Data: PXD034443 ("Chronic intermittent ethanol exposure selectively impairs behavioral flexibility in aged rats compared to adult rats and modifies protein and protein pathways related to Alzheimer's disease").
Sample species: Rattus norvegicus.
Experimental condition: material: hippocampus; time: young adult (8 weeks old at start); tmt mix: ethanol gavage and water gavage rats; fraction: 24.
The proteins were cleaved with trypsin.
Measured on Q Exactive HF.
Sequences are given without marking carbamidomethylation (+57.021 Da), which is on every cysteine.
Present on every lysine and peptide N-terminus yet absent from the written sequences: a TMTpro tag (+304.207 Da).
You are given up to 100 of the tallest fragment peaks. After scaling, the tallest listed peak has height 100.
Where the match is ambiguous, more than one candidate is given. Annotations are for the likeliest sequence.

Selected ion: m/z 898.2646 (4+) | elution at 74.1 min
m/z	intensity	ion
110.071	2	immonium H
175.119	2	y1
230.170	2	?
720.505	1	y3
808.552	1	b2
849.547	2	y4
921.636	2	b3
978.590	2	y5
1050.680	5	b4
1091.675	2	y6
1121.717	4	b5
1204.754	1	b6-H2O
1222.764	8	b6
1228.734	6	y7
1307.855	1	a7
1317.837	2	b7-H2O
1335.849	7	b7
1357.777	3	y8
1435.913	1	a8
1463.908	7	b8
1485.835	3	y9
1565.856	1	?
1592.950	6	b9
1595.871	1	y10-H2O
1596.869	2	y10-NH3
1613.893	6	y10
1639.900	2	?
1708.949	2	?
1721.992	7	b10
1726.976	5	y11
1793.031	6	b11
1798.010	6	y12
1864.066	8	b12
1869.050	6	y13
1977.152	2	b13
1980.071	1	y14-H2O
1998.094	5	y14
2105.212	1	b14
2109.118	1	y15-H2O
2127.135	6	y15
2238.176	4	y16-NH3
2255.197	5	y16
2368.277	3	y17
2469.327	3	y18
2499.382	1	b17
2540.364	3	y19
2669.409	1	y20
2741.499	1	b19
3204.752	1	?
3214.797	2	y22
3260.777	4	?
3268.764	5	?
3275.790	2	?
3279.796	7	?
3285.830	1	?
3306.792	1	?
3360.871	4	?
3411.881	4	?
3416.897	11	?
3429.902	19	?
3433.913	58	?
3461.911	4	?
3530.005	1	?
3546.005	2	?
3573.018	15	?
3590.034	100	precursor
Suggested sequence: AKLEATLQEEAAIQQEHLEELKR
Posterior probability: 99%
PTMs: only the fixed ones
Calculated monoisotopic mass: 3589.0297 Da
Precursor error: -0.1 ppm
Protein's organism: Rattus norvegicus
Precursor neutral mass: 3589.029 Da
Order not shown by the fragments: L21-K22